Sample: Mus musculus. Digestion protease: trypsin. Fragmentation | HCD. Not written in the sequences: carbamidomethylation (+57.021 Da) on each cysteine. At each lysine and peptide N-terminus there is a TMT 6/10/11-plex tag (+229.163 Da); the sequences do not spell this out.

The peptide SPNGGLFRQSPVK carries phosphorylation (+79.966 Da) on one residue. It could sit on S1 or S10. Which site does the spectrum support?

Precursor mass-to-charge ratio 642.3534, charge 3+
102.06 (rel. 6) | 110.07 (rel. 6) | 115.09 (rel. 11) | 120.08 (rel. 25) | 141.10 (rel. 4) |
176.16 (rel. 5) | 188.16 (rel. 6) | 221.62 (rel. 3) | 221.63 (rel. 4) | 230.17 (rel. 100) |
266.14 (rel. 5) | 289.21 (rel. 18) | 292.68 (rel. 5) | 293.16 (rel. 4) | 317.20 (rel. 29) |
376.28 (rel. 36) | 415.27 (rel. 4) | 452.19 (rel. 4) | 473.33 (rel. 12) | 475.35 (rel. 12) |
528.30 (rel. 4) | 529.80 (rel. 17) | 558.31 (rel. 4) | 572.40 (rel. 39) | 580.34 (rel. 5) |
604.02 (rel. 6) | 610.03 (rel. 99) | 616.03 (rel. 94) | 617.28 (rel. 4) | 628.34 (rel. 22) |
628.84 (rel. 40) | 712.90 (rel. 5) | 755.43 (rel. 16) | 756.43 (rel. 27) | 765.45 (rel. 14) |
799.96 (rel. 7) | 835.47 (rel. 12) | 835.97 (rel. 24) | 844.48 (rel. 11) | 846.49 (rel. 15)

The site is S10, and the peptide is written SPNGGLFRQS(ph)PVK. The assignment to S10 agrees with b1 at 317.20, b8++ at 529.80 and b6 at 755.43, while the assignment to S1 does not.

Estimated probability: 99%
Matched peaks: 120.08 immonium F, 230.17 cleaved tag, 289.21 a1, 317.20 b1, 376.28 y1, 475.35 y2, 528.30 b3, 529.80 b8++, 572.40 y3, 628.34 b10-H3PO4++, 755.43 b6